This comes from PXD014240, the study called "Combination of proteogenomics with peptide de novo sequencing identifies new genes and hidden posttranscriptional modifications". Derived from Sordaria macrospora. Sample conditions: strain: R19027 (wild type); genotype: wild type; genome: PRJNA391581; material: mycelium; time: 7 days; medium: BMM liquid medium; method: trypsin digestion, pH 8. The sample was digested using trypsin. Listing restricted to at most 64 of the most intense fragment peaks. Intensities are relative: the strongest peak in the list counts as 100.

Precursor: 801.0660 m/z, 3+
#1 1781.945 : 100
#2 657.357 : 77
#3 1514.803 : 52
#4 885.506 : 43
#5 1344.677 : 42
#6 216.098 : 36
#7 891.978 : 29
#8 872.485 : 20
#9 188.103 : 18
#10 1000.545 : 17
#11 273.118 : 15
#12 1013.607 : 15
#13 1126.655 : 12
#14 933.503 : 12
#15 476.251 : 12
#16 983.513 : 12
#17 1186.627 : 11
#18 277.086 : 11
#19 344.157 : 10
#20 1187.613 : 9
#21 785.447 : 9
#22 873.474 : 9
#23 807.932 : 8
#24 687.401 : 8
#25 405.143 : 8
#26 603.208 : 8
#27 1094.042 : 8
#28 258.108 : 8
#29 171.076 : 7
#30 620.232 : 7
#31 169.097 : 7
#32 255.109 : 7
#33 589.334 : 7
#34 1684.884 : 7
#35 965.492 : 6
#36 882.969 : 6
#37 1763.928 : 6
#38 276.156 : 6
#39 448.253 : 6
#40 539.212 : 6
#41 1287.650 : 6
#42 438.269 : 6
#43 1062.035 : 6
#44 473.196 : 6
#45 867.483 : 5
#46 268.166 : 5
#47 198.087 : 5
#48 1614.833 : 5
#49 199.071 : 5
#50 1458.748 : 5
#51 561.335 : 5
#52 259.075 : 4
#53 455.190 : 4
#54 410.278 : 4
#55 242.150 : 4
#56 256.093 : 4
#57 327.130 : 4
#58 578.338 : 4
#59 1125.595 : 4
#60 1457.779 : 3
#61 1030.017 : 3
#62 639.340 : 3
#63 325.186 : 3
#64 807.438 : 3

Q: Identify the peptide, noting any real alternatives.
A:
#1 NTGAEM[Oxidation]PAVGLGTWQSKPGQVEK, 0.99

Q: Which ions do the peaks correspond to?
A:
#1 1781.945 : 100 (y(17)+)
#2 657.357 : 77 (y(6)+)
#3 1514.803 : 52 (y(14)+)
#4 885.506 : 43 (?)
#5 1344.677 : 42 (y(12)+)
#6 216.098 : 36 (b(2)+)
#7 891.978 : 29 (?)
#8 872.485 : 20 (y(8)+)
#9 188.103 : 18 (a(2)+)
#10 1000.545 : 17 (y(9)+)
#11 273.118 : 15 (b(3)+)
#12 1013.607 : 15 (?)
#13 1126.655 : 12 (?)
#14 933.503 : 12 (?)
#15 476.251 : 12 (?)
#16 983.513 : 12 (y(9)-NH3+)
#17 1186.627 : 11 (y(10)+)
#18 277.086 : 11 (EM[Oxidation] internal)
#19 344.157 : 10 (b(4)+)
#20 1187.613 : 9 (?)
#21 785.447 : 9 (y(7)+)
#22 873.474 : 9 (?)
#23 807.932 : 8 (?)
#24 687.401 : 8 (?)
#25 405.143 : 8 (GAEM[Oxidation] internal)
#26 603.208 : 8 (b(6)-NH3+)
#27 1094.042 : 8 (?)
#28 258.108 : 8 (GAE internal)
#29 171.076 : 7 (?)
#30 620.232 : 7 (b(6)+)
#31 169.097 : 7 (PA internal)
#32 255.109 : 7 (b(3)-H2O+)
#33 589.334 : 7 (?)
#34 1684.884 : 7 (y(16)+)
#35 965.492 : 6 (?)
#36 882.969 : 6 (y(17)-NH3++)
#37 1763.928 : 6 (y(17)-H2O+)
#38 276.156 : 6 (y(2)+)
#39 448.253 : 6 (?)
#40 539.212 : 6 (?)
#41 1287.650 : 6 (y(11)+)
#42 438.269 : 6 (PAVGL internal)
#43 1062.035 : 6 (?)
#44 473.196 : 6 (b(5)+)
#45 867.483 : 5 (?)
#46 268.166 : 5 (PAV internal)
#47 198.087 : 5 (b(2)-H2O+)
#48 1614.833 : 5 (?)
#49 199.071 : 5 (b(2)-NH3+)
#50 1458.748 : 5 (?)
#51 561.335 : 5 (?)
#52 259.075 : 4 (EM[Oxidation]-H2O internal)
#53 455.190 : 4 (b(5)-H2O+)
#54 410.278 : 4 (?)
#55 242.150 : 4 (?)
#56 256.093 : 4 (b(3)-NH3+)
#57 327.130 : 4 (b(4)-NH3+)
#58 578.338 : 4 (?)
#59 1125.595 : 4 (?)
#60 1457.779 : 3 (y(13)+)
#61 1030.017 : 3 (?)
#62 639.340 : 3 (y(6)-H2O+)
#63 325.186 : 3 (PAVG internal)
#64 807.438 : 3 (y(15)++)

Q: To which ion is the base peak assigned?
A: m/z 1781.945 is labelled y(17)+, which refers to the last 17 residues (PAVGLGTWQSKPGQVEK), charge 1+.

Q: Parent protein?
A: NADP-dependent oxidoreductase domain-containing protein (SMACR_01090, A0A8S8ZGU4), residues 38 to 60.

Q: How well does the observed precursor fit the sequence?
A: The mass error is +0.8 ppm, as the calculated m/z is 801.0654.